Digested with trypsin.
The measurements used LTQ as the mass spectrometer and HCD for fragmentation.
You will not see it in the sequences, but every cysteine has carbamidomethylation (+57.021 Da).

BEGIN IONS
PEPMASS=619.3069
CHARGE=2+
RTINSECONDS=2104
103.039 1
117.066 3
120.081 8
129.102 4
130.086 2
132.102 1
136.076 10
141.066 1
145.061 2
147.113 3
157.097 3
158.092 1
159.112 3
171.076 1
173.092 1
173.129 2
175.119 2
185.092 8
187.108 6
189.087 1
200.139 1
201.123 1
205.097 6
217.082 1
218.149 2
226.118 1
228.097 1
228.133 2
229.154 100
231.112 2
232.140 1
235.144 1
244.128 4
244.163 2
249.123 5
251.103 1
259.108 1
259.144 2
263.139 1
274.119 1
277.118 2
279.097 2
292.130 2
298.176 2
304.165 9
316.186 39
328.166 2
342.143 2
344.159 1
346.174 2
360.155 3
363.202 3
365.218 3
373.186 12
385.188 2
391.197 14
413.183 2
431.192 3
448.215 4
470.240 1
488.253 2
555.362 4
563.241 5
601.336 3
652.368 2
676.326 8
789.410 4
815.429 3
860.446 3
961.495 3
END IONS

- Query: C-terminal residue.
  Arginine (R)

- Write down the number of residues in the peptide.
  Its length is 11 residues.

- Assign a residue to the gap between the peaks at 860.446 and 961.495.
  They sit 101.049 apart, and that matches threonine (T) (residue mass 101.048).

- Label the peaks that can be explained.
  y1 (175.12); y2 (232.14); y4 (448.22); y5 (563.24); y6 (676.33); y7 (789.41); y8 (860.45); y9 (961.50); b2 (277.12); y1-NH3 (158.09); y3-NH3 (344.16); b2-H2O (259.11); b3-H2O (360.16); b4-H2O (431.19); a2 (249.12); F immonium (120.08)

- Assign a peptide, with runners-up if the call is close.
  - EFTALLDSEGR [firm, 99%]

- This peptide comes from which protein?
  TBC1 domain family member 15 (C24_LOCUS25343, A0A5S9YEI9), residues 355 to 365; the same sequence is also encoded elsewhere (other genes: 2).

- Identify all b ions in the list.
  b2.

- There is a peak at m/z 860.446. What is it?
  The peak at m/z 860.446 is y8: the last 8 residues (ALLDSEGR), charge 1+.